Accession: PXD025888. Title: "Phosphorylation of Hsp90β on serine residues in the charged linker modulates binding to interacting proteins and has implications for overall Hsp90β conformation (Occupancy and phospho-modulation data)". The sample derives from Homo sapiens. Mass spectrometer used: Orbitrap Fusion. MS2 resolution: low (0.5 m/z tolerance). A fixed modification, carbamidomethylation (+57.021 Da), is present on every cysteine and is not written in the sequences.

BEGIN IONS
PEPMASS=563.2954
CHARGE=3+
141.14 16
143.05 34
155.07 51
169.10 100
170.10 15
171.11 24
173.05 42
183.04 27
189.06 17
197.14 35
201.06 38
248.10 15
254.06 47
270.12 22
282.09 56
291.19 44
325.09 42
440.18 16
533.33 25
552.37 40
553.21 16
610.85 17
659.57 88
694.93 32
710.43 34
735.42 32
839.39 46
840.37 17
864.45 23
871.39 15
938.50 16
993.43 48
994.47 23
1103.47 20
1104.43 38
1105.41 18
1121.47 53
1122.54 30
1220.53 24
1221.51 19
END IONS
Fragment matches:
y1 +K(+8) 155.07
y2 +K(+8) 291.19
y4 +LE 533.33
y6 +SD 735.42
y7 +E 864.45
y8 +E 993.43
y9 +Q 1121.47
y10 +V 1220.53
y10^2+ 610.85
y11^2+ +P 659.57
y12^2+ +A 694.93
b2 +EA 201.06
y9-H2O 1103.47
b2-H2O 183.04
b3-H2O 282.09
a2 173.05
a5 or y11^3+ 440.18
y8 iso1 994.47
y9 iso1 1122.54
y10 iso1 1221.51
Suggested sequence: EAVAPVQEESDLEK(+8)K(+8) - 99%
Modified residues: a heavy SILAC label on K14 and a heavy SILAC label on K15; Elemental formula: C59[13C]12H118N14[15N]4O28; Matched intensity: 54%; Backbone bonds with an ion: 11 of 14; Species: Homo sapiens; Observed mass: 1686.864 Da